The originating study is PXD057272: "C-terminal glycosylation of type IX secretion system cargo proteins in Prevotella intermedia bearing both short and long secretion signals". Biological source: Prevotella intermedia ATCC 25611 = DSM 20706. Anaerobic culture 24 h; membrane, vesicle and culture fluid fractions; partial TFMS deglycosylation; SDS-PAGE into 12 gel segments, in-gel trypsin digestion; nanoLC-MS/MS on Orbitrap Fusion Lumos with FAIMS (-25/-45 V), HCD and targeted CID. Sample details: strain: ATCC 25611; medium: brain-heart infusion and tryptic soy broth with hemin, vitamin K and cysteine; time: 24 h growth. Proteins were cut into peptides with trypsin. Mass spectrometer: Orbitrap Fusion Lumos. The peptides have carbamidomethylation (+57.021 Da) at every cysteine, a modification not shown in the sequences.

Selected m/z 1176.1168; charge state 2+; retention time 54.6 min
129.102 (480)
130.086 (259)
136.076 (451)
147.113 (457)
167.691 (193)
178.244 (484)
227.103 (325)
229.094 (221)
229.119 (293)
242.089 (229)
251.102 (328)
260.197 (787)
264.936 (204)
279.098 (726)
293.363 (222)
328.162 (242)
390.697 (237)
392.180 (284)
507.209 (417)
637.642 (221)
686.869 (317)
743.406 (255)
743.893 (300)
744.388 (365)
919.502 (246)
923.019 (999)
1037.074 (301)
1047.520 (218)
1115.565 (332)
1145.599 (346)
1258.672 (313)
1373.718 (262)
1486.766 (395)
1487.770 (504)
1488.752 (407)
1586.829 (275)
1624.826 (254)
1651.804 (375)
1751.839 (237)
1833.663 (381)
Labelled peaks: 147.113 [y1 +K], 260.197 [y2 +I], 923.019 [y15^2+], 1037.074 [y17^2+ +LD], 279.098 [b2 +YD], 392.180 [b3 +L], 507.209 [b4 +D], 1115.565 [b9], 1651.804 [b13], 129.102 [y1-H2O], 130.086 [y1-NH3], 251.102 [a2], 227.103 [internal-PE], 229.094 [internal-NN], 229.119 [internal-DL], 328.162 [internal-NNV], 136.076 [imm Y]
Putative peptide: YDLDPEILRPYFELNNVIK
P(correct): 90%
PTMs: none
Chemical formula: C110H167N25O32
Calculated monoisotopic mass: 2350.2209 Da
Error: -0.8 ppm
Matched intensity: 51%
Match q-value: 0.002
Precursor neutral mass: 2350.219 Da
Order not shown by the fragments: Y1-D2, P5-R9, P10-E13, L14-V17